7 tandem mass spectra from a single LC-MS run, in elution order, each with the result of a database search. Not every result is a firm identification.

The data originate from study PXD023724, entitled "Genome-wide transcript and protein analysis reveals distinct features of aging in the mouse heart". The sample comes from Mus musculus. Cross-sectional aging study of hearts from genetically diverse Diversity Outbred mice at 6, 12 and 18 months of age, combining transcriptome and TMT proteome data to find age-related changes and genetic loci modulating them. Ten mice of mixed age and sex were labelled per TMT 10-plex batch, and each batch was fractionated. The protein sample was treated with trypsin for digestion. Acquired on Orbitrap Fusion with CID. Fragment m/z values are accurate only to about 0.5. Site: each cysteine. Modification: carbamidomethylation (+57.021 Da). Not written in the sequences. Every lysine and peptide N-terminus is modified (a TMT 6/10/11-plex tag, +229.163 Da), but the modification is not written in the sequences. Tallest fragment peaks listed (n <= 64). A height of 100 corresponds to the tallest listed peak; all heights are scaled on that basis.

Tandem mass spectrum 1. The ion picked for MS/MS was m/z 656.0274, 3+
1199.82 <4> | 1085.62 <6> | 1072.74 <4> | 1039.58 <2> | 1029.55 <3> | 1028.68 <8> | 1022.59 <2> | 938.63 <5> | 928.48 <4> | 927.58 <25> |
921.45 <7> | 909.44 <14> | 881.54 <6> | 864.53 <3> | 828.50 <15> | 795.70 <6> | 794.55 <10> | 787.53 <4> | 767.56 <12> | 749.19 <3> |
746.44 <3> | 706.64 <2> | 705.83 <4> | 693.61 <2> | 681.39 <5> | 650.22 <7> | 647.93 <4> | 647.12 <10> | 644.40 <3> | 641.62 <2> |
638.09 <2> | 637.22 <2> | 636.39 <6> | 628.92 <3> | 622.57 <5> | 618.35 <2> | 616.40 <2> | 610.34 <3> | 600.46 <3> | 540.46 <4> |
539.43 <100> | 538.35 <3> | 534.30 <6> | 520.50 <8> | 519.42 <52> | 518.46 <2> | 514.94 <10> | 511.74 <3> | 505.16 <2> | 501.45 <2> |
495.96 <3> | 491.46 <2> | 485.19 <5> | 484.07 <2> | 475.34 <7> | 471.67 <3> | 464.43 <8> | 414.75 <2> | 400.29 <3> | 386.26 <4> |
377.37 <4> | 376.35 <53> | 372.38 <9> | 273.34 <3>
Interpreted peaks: 376.35 (y1+ +K), 539.43 (y2+ +Y), 767.56 (y4+ +LD), 881.54 (y5+ +N), 938.63 (y6+ +G), 1039.58 (y7+ +T), 372.38 (b2+ +AA), 519.42 (b3+ +F), 616.40 (b4+ +P), 828.50 (b6+ +PD), 927.58 (b7+ +V), 464.43 (b7++), 1028.68 (b8+ +T), 514.94 (b8++), 1085.62 (b9+ +G), 1199.82 (b10+ +N), 600.46 (b10++), 864.53 (y5-NH3+), 501.45 (b3-H2O+), 273.34 (a1+), 491.46 (a3+), 377.37 (y1+ iso1), 540.46 (y2+ iso1), 928.48 (b7+ iso1), 1029.55 (b8+ iso1)
Putative peptide: AAFPPDVTGNLDYK - firm, 99%
Modifications: only the fixed ones | Formula: C85[13C]8H142N18[15N]2O26 | Backbone bonds with an ion: 10 of 13 | Termini: one end was not made by the enzyme

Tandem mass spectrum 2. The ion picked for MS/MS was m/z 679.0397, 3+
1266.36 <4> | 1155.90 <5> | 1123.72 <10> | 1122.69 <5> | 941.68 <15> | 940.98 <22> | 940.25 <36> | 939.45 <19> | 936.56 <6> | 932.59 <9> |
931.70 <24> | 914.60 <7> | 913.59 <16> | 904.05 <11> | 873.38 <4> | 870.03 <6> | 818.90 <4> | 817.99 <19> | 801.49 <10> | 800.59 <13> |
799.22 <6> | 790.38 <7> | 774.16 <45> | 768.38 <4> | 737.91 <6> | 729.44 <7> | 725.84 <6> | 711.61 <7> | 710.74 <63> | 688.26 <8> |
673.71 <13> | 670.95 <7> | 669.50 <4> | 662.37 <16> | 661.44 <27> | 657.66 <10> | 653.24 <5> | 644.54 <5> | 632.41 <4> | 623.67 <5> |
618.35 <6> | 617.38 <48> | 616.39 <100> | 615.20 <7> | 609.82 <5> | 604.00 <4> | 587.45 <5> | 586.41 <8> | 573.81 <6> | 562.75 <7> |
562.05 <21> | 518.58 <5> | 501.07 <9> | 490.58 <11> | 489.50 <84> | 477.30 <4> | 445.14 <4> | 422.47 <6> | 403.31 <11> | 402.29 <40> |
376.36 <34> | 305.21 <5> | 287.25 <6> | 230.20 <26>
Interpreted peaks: none
Putative peptide: unknown

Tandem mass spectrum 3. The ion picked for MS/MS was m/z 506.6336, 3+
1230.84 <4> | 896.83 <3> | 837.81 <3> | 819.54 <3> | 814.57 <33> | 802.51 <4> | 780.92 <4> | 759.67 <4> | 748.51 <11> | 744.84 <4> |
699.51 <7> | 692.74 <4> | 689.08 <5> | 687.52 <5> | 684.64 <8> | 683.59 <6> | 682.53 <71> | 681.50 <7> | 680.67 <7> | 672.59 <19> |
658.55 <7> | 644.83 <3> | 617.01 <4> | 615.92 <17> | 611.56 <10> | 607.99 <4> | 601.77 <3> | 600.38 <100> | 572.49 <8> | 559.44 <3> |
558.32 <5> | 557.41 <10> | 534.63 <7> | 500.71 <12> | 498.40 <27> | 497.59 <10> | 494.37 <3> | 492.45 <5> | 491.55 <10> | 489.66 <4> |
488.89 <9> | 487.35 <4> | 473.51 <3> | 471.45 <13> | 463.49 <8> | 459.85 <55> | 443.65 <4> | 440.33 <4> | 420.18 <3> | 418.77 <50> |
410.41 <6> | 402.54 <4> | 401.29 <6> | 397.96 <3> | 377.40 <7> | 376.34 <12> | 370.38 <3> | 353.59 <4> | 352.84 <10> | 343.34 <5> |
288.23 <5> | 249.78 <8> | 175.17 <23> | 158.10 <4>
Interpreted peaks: none
Putative peptide: not identified

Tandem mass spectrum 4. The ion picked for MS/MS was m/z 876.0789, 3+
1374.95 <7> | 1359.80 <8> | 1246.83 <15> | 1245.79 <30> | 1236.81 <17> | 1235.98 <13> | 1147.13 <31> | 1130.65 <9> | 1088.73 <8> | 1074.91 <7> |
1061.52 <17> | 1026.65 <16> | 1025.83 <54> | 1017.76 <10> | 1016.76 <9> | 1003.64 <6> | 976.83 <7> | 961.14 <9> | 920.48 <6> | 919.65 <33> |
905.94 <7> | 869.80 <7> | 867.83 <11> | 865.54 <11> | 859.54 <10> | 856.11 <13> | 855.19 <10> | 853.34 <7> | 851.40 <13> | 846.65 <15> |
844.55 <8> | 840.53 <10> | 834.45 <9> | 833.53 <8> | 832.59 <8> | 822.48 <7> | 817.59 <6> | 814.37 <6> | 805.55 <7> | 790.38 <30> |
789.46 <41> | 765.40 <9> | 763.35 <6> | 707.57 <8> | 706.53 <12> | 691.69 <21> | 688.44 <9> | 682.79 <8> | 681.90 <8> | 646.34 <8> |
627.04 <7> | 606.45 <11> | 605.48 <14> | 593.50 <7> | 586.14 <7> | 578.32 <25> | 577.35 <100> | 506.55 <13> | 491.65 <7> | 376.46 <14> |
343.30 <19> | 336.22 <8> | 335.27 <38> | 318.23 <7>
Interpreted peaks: none
Putative peptide: no confident match

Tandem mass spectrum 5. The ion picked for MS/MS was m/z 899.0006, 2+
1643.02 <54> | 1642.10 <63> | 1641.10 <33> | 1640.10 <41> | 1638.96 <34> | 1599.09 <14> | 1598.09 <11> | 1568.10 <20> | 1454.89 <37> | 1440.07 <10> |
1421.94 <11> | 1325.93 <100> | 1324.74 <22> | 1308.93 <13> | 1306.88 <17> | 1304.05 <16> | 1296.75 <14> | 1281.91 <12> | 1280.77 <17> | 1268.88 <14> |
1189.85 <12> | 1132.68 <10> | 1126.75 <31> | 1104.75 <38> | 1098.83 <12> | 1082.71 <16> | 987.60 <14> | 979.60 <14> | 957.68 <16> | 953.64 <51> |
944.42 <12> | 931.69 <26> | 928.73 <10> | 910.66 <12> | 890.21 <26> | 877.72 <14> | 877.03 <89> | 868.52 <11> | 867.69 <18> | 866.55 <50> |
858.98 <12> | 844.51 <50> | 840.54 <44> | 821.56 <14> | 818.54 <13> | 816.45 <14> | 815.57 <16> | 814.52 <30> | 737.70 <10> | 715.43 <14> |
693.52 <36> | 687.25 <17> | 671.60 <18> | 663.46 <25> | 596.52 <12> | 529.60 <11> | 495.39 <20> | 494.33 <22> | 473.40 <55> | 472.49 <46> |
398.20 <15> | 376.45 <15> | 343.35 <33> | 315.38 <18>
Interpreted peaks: 376.45 (y1+ +K), 473.40 (y2+ +P), 671.60 (y4+ +PT), 818.54 (y5+ +F), 931.69 (y6+ +L), 1082.71 (y7+ +E(+21.98)), 1268.88 (y8+ +W), 1325.93 (y9+ +G), 663.46 (y9++), 1454.89 (y10+ +E), 343.35 (b1+ +L), 472.49 (b2+ +E), 715.43 (b4+ +GW), 866.55 (b5+ +E(+21.98)), 979.60 (b6+ +L), 1126.75 (b7+ +F), 1324.74 (b9+ +PT), 1421.94 (b10+ +P), 315.38 (a1+), 1296.75 (a9+), 890.21 (p-H2O++), 867.69 (b5+ iso1)
Putative peptide: LEGWELFPTPK, carrying a sodium ion in place of a proton (+21.982 Da) at an undetermined site - good, 90%

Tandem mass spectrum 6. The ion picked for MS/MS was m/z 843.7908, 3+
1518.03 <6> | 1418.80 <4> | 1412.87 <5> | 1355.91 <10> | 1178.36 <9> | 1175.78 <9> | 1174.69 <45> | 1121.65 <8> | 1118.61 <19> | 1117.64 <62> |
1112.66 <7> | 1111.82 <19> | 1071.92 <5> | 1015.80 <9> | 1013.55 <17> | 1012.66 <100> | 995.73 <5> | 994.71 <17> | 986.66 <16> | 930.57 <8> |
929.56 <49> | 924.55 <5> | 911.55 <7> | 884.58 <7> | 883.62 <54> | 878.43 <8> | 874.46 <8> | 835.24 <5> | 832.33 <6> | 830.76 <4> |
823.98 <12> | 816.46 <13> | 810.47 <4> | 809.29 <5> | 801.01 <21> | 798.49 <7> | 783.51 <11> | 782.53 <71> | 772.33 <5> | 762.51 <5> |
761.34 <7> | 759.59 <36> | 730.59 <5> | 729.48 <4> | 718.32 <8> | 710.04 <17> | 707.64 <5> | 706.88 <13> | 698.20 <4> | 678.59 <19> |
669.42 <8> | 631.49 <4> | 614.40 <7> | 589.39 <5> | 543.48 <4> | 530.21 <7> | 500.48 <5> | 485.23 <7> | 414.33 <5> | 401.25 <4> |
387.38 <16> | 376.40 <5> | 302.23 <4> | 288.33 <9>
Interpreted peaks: 288.33 (y2+ +IR), 387.38 (y3+ +V), 500.48 (y4+ +L), 782.53 (y7+ +PNA), 883.62 (y8+ +T), 1012.66 (y9+ +E), 1111.82 (y10+ +V), 1355.91 (y12+ +PF), 678.59 (y12++), 1412.87 (y13+ +G), 706.88 (y13++), 801.01 (y15++ +GM), 414.33 (b2+ +IA), 614.40 (b4+ +AE), 729.48 (b5+ +N(+0.98)), 816.46 (b6+ +S), 929.56 (b7+ +I), 986.66 (b8+ +G), 1117.64 (b9+ +M), 1174.69 (b10+ +G), 1418.80 (b12+ +PF), 710.04 (b12++), 759.59 (b13++ +V), 823.98 (b14++ +E), 874.46 (b15++ +T), 1015.80 (b18++ +PNA), 1121.65 (b20++ +LV), 1178.36 (b21++ +I), 994.71 (y9-H2O+), 669.42 (y12-H2O++), 798.49 (b6-H2O+), 911.55 (b7-H2O+), 783.51 (y7+ iso1), 884.58 (y8+ iso1), 930.57 (b7+ iso1), 1013.55 (y9+ iso1), 1118.61 (b9+ iso1), 1175.78 (b10+ iso1)
Putative peptide: IAAEN(+0.98)SIGMGPFVETPNALVIR - firm, 98%
Modifications: deamidation on N5 | Formula: C110[13C]4H186N27[15N]O34S | Backbone bonds with an ion: 16 of 21

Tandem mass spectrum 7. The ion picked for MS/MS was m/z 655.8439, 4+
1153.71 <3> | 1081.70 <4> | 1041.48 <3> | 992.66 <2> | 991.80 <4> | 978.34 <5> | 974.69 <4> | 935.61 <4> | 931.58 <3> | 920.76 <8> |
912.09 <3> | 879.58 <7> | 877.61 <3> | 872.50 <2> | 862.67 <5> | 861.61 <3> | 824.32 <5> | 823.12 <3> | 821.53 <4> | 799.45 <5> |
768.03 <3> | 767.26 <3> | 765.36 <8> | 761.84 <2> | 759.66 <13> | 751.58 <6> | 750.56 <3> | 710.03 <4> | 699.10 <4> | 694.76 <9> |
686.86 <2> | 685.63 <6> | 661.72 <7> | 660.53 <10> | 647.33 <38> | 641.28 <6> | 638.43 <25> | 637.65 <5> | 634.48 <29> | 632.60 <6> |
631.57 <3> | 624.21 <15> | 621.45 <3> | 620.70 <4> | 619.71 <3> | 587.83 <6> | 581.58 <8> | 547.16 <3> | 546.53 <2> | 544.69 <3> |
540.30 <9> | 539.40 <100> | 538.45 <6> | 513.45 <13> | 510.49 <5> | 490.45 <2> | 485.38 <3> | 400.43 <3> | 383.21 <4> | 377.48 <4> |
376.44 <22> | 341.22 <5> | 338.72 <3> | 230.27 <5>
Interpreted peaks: 376.44 (y1+ +K), 539.40 (y2+ +Y), 638.43 (y3+ +V), 751.58 (y4+ +L), 879.58 (y5+ +Q), 710.03 (y10++), 931.58 (y14++), 400.43 (b2+ +GL), 513.45 (b3+ +L), 660.53 (b4+ +F), 759.66 (b5+ +V), 974.69 (b7+ +TN), 765.36 (b12++), 935.61 (b15++ +PDQ), 861.61 (y5-H2O+), 485.38 (a3+), 377.48 (y1+ iso1), 540.30 (y2+ iso1)
Putative peptide: GLLFVTNIDSSDPDQLVYK with a calcium ion in place of two protons (+37.947 Da) (unlocalised) - good, 90%